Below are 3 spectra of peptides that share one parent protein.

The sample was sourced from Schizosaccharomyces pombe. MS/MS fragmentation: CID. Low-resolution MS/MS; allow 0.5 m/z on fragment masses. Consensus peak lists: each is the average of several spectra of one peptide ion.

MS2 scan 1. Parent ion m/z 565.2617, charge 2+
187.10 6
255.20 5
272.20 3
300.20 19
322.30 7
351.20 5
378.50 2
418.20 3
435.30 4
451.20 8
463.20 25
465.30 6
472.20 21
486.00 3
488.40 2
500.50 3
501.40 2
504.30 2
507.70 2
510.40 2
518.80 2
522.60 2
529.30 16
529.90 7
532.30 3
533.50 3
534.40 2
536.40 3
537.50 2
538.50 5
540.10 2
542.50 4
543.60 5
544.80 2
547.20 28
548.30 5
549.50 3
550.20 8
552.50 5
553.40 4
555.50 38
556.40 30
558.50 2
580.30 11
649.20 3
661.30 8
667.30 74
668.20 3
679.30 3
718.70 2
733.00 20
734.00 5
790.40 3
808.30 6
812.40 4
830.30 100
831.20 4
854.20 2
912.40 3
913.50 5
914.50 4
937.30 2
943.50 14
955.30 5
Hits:
1) DALYSEEFR	firm
Assignments:
322.30 → y(2)
451.20 → y(3)
580.30 → y(4)
667.30 → y(5)
830.30 → y(6)
943.50 → y(7)
472.20 → y(7)²⁺
507.70 → y(8)²⁺
187.10 → b(2)
300.20 → b(3)
463.20 → b(4)
550.20 → b(5)
679.30 → b(6)
808.30 → b(7)
649.20 → y(5)-H2O
812.40 → y(6)-H2O
532.30 → b(5)-H2O
661.30 → b(6)-H2O
790.40 → b(7)-H2O
272.20 → a(3)
668.20 → y(5)+i
831.20 → y(6)+i

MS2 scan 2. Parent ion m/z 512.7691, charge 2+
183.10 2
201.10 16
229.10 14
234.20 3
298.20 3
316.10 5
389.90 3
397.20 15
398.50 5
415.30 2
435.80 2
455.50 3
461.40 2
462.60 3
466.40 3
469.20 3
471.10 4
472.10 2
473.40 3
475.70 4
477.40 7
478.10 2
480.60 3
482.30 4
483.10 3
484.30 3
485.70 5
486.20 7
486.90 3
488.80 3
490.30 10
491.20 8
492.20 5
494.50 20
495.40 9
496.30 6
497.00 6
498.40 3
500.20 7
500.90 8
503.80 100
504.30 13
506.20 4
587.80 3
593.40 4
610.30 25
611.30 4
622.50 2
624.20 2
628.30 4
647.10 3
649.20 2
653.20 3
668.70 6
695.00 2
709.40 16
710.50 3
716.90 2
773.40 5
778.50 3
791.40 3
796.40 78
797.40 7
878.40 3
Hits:
1) DLSVNVYSK	firm
Assignments:
234.20 → y(2)
397.20 → y(3)
610.30 → y(5)
709.40 → y(6)
796.40 → y(7)
229.10 → b(2)
316.10 → b(3)
415.30 → b(4)
628.30 → b(6)
791.40 → b(7)
878.40 → b(8)
298.20 → b(3)-H2O
773.40 → b(7)-H2O
201.10 → a(2)
503.80 → p-H2O²⁺
710.50 → y(6)+i
797.40 → y(7)+i

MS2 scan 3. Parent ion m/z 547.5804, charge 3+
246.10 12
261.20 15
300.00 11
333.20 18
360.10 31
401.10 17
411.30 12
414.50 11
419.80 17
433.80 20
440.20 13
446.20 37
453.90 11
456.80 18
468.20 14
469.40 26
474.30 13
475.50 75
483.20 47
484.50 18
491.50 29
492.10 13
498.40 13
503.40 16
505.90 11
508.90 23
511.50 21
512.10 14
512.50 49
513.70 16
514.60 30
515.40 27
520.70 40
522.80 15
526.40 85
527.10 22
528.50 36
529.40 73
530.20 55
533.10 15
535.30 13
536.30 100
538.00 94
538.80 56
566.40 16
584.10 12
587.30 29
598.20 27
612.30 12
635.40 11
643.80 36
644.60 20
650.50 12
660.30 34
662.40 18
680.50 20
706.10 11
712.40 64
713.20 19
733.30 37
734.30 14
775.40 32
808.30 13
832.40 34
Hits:
1) GC[Carbamidomethyl]HLM[Oxidation]NHDDVIGTR	firm
Assignments:
333.20 → y(3)
446.20 → y(4)
660.30 → y(6)
775.40 → y(7)
456.80 → y(8)²⁺
587.30 → y(10)²⁺
643.80 → y(11)²⁺
712.40 → y(12)²⁺
475.50 → y(12)³⁺
468.20 → b(4)
433.80 → b(7)²⁺
598.20 → b(10)²⁺

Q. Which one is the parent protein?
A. Prolyl 3,4-dihydroxylase ofd1 (ofd1, Q11120).

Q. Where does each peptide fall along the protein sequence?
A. DALYSEEFR (101-109), DLSVNVYSK (127-135), GCHLMNHDDVIGTR (136-149).

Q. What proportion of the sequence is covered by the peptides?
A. The coverage comes to 32 of 515 residues, or 6%.